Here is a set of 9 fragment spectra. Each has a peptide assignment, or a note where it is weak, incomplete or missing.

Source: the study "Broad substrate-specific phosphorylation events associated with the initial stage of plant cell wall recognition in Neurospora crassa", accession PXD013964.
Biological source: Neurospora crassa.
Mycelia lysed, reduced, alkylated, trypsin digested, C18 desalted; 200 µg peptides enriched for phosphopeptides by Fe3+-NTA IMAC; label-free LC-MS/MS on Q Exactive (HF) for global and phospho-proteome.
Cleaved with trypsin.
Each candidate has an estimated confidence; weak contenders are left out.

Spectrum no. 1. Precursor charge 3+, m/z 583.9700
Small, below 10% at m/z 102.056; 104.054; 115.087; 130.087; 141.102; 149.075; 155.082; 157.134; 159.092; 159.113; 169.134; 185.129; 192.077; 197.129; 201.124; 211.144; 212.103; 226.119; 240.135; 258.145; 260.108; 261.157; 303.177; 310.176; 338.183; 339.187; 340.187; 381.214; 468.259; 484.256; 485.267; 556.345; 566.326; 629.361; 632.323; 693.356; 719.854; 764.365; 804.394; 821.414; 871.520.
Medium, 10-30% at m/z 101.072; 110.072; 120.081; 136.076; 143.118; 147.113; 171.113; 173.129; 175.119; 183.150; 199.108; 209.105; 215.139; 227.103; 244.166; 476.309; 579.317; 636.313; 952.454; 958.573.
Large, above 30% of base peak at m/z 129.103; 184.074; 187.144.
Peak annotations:
102.056,imm. E
129.103,y1-H2O
130.087,y1-NH3
136.076,imm. Y
147.113,y1
171.113,a2
199.108,b2
261.157,y2
485.267,y4-H2O
632.323,y5
719.854,y12 2+
Plausible peptides:
* TPIASLDEYKEEINK (confidence 90%)
Precursor error: +2.8 ppm

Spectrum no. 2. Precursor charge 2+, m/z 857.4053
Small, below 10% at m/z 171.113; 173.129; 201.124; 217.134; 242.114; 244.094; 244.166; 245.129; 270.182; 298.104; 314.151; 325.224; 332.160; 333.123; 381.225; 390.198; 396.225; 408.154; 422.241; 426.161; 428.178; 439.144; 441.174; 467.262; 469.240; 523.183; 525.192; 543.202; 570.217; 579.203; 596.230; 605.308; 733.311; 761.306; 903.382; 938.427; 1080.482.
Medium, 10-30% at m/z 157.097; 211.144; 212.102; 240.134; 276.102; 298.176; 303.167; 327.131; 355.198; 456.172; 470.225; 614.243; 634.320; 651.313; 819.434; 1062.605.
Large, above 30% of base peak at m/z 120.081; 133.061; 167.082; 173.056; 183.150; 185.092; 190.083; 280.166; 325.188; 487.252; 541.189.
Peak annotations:
120.081,imm. F
133.061,y1
173.056,y2-NH3
190.083,y2
240.134,b3
280.166,internal-PSL-H2O
298.176,internal-PSL
303.167,y3
314.151,internal-FPS-H2O
325.188,internal-PIN
327.131,internal-PND
332.160,internal-FPS
355.198,internal-PSLG
390.198,y4
396.225,internal-APIN
422.241,internal-PINP
441.174,internal-NPND
456.172,internal-PNDE
467.262,b5
469.240,y5-H2O
470.225,y5-NH3
487.252,y5
543.202,internal-PNDES
614.243,internal-PNDESA
634.320,y6
651.313,internal-PINPND
Plausible peptides:
* AAPINPNDESAFPSLGN (confidence 99%)
Precursor error: -2.6 ppm

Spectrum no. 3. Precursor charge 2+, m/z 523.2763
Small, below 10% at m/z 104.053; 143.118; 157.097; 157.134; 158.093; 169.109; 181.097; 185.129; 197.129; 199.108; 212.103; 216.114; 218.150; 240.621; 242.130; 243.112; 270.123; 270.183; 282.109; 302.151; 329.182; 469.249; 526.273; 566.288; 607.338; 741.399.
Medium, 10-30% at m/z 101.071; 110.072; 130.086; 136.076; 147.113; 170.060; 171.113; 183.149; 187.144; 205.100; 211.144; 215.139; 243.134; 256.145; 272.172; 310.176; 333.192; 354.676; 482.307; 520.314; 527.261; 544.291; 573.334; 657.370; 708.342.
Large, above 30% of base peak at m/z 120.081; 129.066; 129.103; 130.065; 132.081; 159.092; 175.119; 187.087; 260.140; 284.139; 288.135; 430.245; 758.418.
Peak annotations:
129.103,y1-H2O
130.086,y1-NH3
147.113,y1
159.092,imm. W
260.140,a2
270.123,b2-H2O
288.135,b2
329.182,internal-TLN
333.192,y2
430.245,y3
527.261,y4-NH3
544.291,y4
657.370,y5
741.399,y6-NH3
758.418,y6
Plausible peptides:
* TWTLNPWK (confidence 99%)
Precursor error: -1.2 ppm

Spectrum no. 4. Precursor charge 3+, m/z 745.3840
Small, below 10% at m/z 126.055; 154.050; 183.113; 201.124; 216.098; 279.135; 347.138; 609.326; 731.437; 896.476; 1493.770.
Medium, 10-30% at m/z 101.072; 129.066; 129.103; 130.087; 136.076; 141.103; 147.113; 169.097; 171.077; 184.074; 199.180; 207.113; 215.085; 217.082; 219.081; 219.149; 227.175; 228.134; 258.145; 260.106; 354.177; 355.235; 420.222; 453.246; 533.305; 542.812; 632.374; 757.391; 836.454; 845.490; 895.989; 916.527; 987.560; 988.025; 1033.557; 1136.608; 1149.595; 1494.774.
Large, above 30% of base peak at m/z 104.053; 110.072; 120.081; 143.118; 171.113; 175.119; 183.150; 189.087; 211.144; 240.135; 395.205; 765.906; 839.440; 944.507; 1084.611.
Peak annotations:
101.072,a2
104.053,imm. M
120.081,imm. F
129.066,b2
136.076,imm. Y
175.119,y1
260.106,b3
347.138,b4
355.235,internal-QIL
395.205,y3
757.391,y14-NH3 2+
765.906,y14 2+
839.440,y15 2+
895.989,y16 2+
944.507,y17 2+
988.025,y18 2+
1149.595,y10
1493.770,b15-NH3
1494.774,b15-NH3 13C
Plausible peptides:
* GAMSPLFPAGRPSQILTDGYR (confidence 90%)
Precursor error: -0.5 ppm

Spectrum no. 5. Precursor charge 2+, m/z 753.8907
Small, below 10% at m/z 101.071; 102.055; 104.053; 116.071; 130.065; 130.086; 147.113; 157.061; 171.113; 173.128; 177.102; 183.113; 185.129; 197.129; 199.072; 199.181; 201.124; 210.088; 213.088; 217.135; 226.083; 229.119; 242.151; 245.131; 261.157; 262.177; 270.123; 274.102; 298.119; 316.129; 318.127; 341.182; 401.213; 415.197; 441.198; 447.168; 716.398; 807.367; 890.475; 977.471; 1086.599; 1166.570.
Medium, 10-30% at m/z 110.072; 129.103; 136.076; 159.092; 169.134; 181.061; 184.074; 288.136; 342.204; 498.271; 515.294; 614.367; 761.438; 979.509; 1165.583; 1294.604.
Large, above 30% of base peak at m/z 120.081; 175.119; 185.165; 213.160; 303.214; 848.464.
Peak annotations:
102.055,imm. E
104.053,imm. M
120.081,imm. F
159.092,imm. W
169.134,internal-VP-CO
175.119,y1
185.165,a2
197.129,internal-VP
201.124,internal-VE-CO
213.088,internal-PD
213.160,b2
229.119,internal-VE
288.136,internal-EW-CO
298.119,internal-EW-H2O
303.214,y2
316.129,internal-EW
318.127,internal-WM
341.182,internal-PDK
342.204,b3
401.213,y3-NH3
415.197,internal-VEW
447.168,internal-EWM
498.271,y4-NH3
515.294,y4
614.367,y5
761.438,y6
848.464,y7
979.509,y8
1165.583,y9
Plausible peptides:
* IVEWMSFVPDKR (confidence 99%)
Precursor error: -2.1 ppm

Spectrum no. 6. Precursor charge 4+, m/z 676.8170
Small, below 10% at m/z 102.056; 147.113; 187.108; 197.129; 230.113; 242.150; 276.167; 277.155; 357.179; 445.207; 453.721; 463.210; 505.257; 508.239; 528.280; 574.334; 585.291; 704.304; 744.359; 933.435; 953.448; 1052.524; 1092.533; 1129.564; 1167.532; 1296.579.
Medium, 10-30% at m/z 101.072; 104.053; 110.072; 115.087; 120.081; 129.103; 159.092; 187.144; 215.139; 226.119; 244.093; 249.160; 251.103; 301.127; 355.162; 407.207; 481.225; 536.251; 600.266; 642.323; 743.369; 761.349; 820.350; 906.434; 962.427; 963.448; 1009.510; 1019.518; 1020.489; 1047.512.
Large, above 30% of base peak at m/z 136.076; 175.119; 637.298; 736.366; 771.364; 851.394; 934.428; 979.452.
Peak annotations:
101.072,imm. Q
102.056,imm. E
104.053,imm. M
110.072,imm. H
120.081,imm. F
136.076,imm. Y
175.119,y1
355.162,internal-PQE
463.210,y3
508.239,b4
600.266,y4
704.304,y11-NH3 2+
761.349,y12 2+
820.350,y6
933.435,y7
1052.524,b10
1167.532,y9
1296.579,y10
Plausible peptides:
* KYSELTGTTAMPQEFSLGYHQC(+57.02)R (confidence 99%)
Precursor error: -1.2 ppm

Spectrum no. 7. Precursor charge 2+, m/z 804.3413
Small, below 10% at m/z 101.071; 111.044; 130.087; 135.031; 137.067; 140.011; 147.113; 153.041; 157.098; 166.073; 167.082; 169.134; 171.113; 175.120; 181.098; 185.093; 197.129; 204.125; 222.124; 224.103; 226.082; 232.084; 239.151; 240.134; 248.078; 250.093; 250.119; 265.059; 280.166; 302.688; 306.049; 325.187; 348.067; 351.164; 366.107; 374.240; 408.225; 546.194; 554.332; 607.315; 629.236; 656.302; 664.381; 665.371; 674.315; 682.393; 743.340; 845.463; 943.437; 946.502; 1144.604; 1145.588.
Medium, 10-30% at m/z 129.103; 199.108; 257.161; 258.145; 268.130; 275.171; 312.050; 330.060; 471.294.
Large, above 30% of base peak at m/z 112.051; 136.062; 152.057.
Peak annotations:
101.071,imm. Q
129.103,y1-H2O
130.087,y1-NH3
147.113,y1
171.113,a2
181.098,b2-H2O
199.108,b2
257.161,y2-H2O
258.145,y2-NH3
268.130,b3-H3PO4
275.171,y2
325.187,internal-PVQ
366.107,b3
374.240,y3
471.294,y4
546.194,b5-H2O
554.332,y5-H3PO4
656.302,y11-H3PO4 2+
682.393,y6-H3PO4
943.437,y7
946.502,y8-H3PO4
1144.604,y10-H3PO4
Plausible peptides:
* TPS(+79.97)PTTYQT(+79.97)PVQK (confidence 98%)
Precursor error: -0.0 ppm

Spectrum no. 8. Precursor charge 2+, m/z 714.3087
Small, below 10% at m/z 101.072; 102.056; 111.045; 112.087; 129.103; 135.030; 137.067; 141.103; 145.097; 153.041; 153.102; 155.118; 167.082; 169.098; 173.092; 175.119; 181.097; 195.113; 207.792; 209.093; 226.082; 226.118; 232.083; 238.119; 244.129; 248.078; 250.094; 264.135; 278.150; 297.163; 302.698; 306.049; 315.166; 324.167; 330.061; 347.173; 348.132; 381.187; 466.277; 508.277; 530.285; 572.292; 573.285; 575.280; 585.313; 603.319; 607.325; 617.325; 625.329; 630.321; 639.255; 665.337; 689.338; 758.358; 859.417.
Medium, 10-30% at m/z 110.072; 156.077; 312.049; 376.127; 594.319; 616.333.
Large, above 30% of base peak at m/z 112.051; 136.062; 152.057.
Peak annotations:
112.087,imm. R-NH3
145.097,a2
173.092,b2
175.119,y1
226.118,b3-H2O
244.129,b3
315.166,b4
Plausible peptides:
* TAAAYAIS(+79.97)RTS(+79.97)R (confidence 20%)
* TAAAY(+79.97)AISRTS(+79.97)R (confidence 15%)
* TAAAY(+79.97)AIS(+79.97)RTSR (confidence 15%)
* TAAAYAISRT(+79.97)S(+79.97)R (confidence 10%)
The doubt is over which residue is modified.

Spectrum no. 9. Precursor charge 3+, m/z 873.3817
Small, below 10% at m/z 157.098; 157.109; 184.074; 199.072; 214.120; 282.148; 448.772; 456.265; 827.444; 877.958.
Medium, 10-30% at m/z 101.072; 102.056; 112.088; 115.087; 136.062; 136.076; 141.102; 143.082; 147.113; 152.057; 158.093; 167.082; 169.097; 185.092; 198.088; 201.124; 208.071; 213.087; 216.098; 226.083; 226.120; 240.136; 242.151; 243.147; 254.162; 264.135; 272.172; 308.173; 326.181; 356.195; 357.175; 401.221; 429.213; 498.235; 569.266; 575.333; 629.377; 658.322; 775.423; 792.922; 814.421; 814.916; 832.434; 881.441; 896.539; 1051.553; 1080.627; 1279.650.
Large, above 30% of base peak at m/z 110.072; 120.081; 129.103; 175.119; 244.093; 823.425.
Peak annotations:
110.072,imm. H
112.088,imm. R-NH3
120.081,imm. F
157.109,y1-H2O
158.093,y1-NH3
175.119,y1
226.120,b2-NH3
243.147,b2
326.181,b3-H3PO4
881.441,y9
1051.553,y11
1279.650,y13
Plausible peptides:
* KNT(+79.97)PS(+79.97)PTMANHPMGLGGGFTISSR (confidence 70%)
* KNT(+79.97)PSPT(+79.97)MANHPMGLGGGFTISSR (confidence 15%)
The doubt is over which residue is modified.